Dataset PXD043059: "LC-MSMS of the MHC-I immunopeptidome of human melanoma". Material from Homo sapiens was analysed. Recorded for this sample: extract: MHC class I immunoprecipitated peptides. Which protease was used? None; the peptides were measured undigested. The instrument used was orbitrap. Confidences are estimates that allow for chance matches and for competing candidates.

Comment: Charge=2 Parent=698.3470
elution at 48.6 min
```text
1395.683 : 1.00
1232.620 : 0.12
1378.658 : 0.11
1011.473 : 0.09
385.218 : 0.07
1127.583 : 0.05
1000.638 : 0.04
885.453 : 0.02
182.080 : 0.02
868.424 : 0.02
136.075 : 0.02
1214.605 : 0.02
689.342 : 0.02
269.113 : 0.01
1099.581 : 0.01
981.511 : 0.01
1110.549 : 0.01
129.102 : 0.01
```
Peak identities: {"182.080": "y1 +Y", "269.113": "y2 +S", "1011.473": "y8", "385.218": "b3 +RID", "885.453": "b7", "1127.583": "b9 +LE", "1214.605": "b10 +S", "868.424": "b7-NH3", "981.511": "b8-NH3", "1110.549": "b9-NH3", "1099.581": "a9", "689.342": "p-H2O++", "1395.683": "p", "136.075": "Y immonium"}
Best match: RIDTRNELESY - 90%
Modified residues: none
Chemical formula: C58H94N18O22
Taxon: Homo sapiens
Order taken from the database: R1-D3, T4-E7, L8-E9